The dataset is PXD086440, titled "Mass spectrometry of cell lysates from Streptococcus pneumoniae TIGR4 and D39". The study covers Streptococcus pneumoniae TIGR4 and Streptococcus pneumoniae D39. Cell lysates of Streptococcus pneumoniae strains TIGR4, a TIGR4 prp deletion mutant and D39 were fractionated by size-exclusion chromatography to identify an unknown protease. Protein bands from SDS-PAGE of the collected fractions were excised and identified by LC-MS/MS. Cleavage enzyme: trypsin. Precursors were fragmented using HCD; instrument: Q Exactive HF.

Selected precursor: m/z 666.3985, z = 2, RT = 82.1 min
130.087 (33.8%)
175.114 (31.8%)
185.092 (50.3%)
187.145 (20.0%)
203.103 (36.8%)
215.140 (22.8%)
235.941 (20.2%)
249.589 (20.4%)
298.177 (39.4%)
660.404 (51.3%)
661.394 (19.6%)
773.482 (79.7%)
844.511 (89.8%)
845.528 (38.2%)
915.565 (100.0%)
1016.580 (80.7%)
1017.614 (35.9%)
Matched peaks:
mz,ion
660.404,y6
773.482,y7
915.565,y9
203.103,b2
185.092,b2-H2O
298.177,b3-H2O
187.145,internal-TL-CO
215.140,internal-TL
Putative peptide: TTLTAAITTVLAR
Match confidence: fairly high, 90%
Monoisotopic mass: 1330.7820 Da | Precursor mass error: +0.3 ppm | Bonds covered: 4 of 12 | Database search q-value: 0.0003 | Taxon: Streptococcus pneumoniae | Observed mass: 1330.782 Da | Order not fixed by the main ion series: L3-T4, T8-R13